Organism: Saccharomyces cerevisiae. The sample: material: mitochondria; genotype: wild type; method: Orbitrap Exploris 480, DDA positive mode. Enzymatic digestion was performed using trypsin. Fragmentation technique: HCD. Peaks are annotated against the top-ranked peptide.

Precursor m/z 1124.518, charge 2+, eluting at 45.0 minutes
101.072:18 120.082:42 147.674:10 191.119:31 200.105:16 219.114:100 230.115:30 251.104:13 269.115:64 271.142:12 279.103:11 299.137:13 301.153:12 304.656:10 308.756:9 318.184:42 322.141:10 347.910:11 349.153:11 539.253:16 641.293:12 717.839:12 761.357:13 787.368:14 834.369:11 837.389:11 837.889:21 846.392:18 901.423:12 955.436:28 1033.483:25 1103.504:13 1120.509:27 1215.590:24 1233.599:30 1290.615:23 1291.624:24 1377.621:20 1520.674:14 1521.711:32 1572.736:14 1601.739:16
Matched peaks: {"y2+ +SY": 269.12, "y5+ +QAA": 539.25, "b2+ +FA": 219.11, "b3+ +V": 318.18, "b9+": 1033.48, "b10+ +S": 1120.51, "b11+ +L": 1233.60, "b12+ +G": 1290.62, "b14++ +SG": 717.84, "b15+ +S": 1521.71, "b15++": 761.36, "y2-H2O+": 251.10, "y3-H2O+": 322.14, "b11-H2O+": 1215.59, "b17-H2O++": 846.39, "a2+": 191.12, "QA internal": 200.11, "TQ internal": 230.12, "QAA internal": 271.14, "TQA internal": 301.15, "ANY internal": 349.15, "imm. Q": 101.07, "imm. F": 120.08, "b12+ isotope": 1291.62}
Likeliest peptide: FAVANYTEHSLGSGSSTQAASY, probability 0.99
Intensity explained: 72%
Protein: 2-isopropylmalate synthase (LEU4, P06208)
Residues: 533-554
Taxon: Saccharomyces cerevisiae